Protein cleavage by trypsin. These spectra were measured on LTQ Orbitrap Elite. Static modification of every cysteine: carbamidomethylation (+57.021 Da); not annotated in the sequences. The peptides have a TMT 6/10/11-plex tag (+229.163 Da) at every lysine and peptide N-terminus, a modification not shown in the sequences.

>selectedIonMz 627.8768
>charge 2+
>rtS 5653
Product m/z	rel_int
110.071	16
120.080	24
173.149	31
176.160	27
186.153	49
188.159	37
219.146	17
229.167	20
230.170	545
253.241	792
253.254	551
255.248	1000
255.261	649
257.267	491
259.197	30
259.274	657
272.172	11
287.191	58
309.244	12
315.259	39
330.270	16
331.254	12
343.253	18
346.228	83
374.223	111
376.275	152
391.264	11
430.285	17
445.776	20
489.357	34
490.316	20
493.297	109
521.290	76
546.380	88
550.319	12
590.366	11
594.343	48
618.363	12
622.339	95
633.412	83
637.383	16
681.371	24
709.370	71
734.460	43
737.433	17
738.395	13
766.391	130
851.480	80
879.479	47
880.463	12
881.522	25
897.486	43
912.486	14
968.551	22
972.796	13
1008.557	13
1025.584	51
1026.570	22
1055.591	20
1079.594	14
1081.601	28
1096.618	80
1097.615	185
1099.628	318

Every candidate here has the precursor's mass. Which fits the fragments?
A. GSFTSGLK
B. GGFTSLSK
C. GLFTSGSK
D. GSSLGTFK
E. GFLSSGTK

Option A. b and y ions that find a matching peak: 14 for A, 4 for B, 4 for C, 6 for D and 4 for E.

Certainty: 99%
Annotation: y1 = 376.275; y2 = 489.357; y3 = 546.380; y4 = 633.412; y5 = 734.460; y6 = 881.522; y7 = 968.551; b1 = 287.191; b2 = 374.223; b3 = 521.290; b4 = 622.339; b5 = 709.370; b6 = 766.391; b7 = 879.479; a1 = 259.197; a2 = 346.228; a3 = 493.297; a4 = 594.343; a5 = 681.371; a6 = 738.395; a7 = 851.480; imm(F) = 120.080; cleaved tag = 230.170